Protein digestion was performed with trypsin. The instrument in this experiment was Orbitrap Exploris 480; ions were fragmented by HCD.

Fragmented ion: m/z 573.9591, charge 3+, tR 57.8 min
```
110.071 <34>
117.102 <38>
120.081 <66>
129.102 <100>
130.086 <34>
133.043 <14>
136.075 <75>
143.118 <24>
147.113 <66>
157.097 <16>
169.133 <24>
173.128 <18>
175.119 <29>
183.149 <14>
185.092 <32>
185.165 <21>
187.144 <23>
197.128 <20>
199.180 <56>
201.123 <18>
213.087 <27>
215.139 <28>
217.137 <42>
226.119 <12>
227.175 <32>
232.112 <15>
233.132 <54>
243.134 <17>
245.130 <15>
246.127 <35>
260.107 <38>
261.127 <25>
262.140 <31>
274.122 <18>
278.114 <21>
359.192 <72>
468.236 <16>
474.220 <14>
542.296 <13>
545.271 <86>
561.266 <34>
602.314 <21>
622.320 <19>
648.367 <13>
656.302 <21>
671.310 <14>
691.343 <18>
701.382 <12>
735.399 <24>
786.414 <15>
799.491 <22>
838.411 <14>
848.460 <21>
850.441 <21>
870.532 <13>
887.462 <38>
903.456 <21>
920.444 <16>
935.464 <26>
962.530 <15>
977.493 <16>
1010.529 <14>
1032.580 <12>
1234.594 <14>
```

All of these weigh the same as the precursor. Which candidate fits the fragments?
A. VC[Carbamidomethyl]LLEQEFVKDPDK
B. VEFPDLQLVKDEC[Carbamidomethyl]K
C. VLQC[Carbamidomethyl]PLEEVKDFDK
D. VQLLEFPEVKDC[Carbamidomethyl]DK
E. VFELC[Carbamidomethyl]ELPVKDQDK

Answer: A

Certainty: firm
Interpreted peaks: 147.113 [y1] | 262.140 [y2] | 359.192 [y3] | 474.220 [y4] | 602.314 [y5] | 701.382 [y6] | 977.493 [y8] | 1234.594 [y10] | 260.107 [b2] | 129.102 [y1-H2O] | 130.086 [y1-NH3] | 232.112 [a2] | 120.081 [imm F] | 133.043 [imm C(cam)]